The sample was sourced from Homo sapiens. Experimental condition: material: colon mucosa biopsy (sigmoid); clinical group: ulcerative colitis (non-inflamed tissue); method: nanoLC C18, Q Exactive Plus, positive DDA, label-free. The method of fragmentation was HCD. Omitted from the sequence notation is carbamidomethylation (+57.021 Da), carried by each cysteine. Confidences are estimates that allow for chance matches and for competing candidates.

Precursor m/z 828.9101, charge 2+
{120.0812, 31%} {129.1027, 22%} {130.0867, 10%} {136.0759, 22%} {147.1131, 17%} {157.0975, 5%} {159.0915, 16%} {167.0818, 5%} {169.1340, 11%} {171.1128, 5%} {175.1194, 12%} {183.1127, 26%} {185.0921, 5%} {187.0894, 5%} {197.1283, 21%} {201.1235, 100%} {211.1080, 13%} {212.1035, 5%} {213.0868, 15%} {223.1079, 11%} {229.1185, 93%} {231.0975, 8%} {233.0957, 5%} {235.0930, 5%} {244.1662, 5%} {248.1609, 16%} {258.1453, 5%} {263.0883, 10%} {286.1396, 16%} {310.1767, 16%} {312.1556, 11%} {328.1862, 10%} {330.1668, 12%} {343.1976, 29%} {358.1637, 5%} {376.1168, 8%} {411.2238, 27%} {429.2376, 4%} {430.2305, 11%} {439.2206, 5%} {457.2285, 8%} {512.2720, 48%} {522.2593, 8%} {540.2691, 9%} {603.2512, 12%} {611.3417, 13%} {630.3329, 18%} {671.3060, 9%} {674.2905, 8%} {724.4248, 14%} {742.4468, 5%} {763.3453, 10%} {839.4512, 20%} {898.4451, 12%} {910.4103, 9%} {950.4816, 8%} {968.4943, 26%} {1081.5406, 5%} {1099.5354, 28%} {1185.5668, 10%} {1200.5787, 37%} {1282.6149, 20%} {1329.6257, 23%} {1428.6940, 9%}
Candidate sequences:
  EVVETMEDLVTYTK | 0.99
Chemical formula: C72H117N15O27S
Source protein: Vinculin (VCL, P18206)
Residues: 149-162
Precursor neutral mass: 1655.806 Da
What each peak is:
201.12	a2
229.12	b2
512.27	y4
1200.58	y10
1099.54	y9
411.22	y3
968.49	y8
1329.63	y11
129.10	y1-H2O
136.08	imm. Y
839.45	y7
147.11	y1
310.18	b3-H2O
248.16	y2
213.09	int. ET-H2O
724.42	y6
211.11	b2-H2O
611.34	y5
330.17	int. VET
312.16	int. VET-H2O
328.19	b3
130.09	y1-NH3
1428.69	y12
540.27	b5-H2O
671.31	b6-H2O
950.48	y8-H2O
457.23	b4
376.12	int. MED
231.10	int. ET
233.10	int. TM
439.22	b4-H2O
358.16	int. EDL
429.24	a4